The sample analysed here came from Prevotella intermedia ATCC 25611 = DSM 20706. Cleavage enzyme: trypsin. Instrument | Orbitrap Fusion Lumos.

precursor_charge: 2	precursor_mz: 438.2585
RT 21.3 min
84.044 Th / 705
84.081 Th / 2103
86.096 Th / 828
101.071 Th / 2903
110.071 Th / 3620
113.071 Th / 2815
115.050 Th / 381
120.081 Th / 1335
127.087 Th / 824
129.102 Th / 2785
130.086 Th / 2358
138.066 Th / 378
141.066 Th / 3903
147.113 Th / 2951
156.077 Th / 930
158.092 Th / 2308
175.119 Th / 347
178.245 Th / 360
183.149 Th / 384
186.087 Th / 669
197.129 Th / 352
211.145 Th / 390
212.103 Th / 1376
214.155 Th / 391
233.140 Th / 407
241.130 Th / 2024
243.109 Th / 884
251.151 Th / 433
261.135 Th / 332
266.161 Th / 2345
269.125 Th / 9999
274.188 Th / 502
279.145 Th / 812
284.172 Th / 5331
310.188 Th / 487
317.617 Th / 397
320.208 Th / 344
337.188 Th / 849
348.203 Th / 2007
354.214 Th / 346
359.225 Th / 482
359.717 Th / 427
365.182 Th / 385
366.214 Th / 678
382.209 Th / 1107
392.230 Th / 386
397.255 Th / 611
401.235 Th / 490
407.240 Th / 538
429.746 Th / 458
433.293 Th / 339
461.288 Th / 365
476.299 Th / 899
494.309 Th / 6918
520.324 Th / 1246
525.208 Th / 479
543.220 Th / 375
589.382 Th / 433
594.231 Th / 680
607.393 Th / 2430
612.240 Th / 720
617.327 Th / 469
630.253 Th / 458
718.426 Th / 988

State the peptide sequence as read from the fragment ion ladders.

Charge 2+ and m/z 438.2585 put the neutral mass of the precursor at 874.502 Da.

y ladder from the C-terminus, baseline water + proton = 19.018:
y1 147.113: +128.095 = K
y2 284.172: +137.059 = H
y3 397.255: +113.083 = L/I
y4 494.309: +97.054 = P
y5 607.393: +113.084 = L/I
How far from the last y ion to MH+? 268.12 = maybe H + M; order not shown

Beginning at a proton (1.007), read the b ions from the N-terminus:
b1 84.044: +83.037 = G with the terminal +26.02
b2 141.066: +57.022 = G
b3 269.125: +128.059 = Q
b4 382.209: +113.084 = L/I

The spectrum is assigned to [Delta:H(2)C(2)]-GGQLPIHK, calculated mass 874.502 Da. The mass differences alone cannot distinguish L from I.

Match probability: 90%
Fragment annotation:
ion	m/z
y1 +K	147.113
y2 +H	284.172
y3 +I	397.255
y4 +P	494.309
y5 +L	607.393
b1 +[Delta:H(2)C(2)]-G	84.044
b2 +G	141.066
b3 +Q	269.125
b4 +L	382.209
y1-H2O	129.102
y1-NH3	130.086
y2-H2O	266.161
y4-H2O	476.299
y6-NH3	718.426
y6-NH3++	359.717
b4-NH3	365.182
a2	113.071
a3	241.130
a4	354.214
p-NH3++	429.746
int. GQ-CO	158.092
int. LP-CO	183.149
int. GQ	186.087
int. LP	211.145
int. IH	251.151
int. PIH	348.203
int. LPIH	461.288
immonium K-NH3	84.081
immonium L/I	86.096
immonium Q	101.071
immonium H	110.071